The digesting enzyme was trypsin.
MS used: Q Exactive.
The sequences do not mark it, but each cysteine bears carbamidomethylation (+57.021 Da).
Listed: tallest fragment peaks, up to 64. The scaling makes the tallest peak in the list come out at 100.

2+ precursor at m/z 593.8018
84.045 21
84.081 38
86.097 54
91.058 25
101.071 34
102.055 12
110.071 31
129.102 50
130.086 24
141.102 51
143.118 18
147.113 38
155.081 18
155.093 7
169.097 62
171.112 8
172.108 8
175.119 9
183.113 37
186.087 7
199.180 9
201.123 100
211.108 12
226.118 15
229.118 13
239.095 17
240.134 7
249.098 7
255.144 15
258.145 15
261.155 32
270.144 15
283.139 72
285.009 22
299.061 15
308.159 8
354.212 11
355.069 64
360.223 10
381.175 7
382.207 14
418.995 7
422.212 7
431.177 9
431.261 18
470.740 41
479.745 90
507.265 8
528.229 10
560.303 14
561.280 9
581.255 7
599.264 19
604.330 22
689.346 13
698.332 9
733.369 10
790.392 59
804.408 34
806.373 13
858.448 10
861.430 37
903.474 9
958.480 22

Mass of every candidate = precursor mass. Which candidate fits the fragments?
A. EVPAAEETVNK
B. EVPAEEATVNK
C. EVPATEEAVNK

Selected: C, EVPATEEAVNK. Matched b and y fragment ions: 8 for A, 8 for B and 11 for C.

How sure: high, 99%
Fragment annotation: y(1)+ = 147.11; y(2)+ = 261.16; y(3)+ = 360.22; y(4)+ = 431.26; y(5)+ = 560.30; y(6)+ = 689.35; y(7)+ = 790.39; y(8)+ = 861.43; y(9)+ = 958.48; y(9)++ = 479.75; b(2)+ = 229.12; y(1)-H2O+ = 129.10; y(1)-NH3+ = 130.09; y(8)-H2O++ = 422.21; y(9)-H2O++ = 470.74; b(2)-H2O+ = 211.11; b(3)-H2O+ = 308.16; a(1)+ = 102.06; a(2)+ = 201.12; int(PAT) = 270.14; int(ATEE) = 431.18; int(PATEE) = 528.23; int(PATEEA) = 599.26; imm. E-H2O = 84.05; imm. K-NH3 = 84.08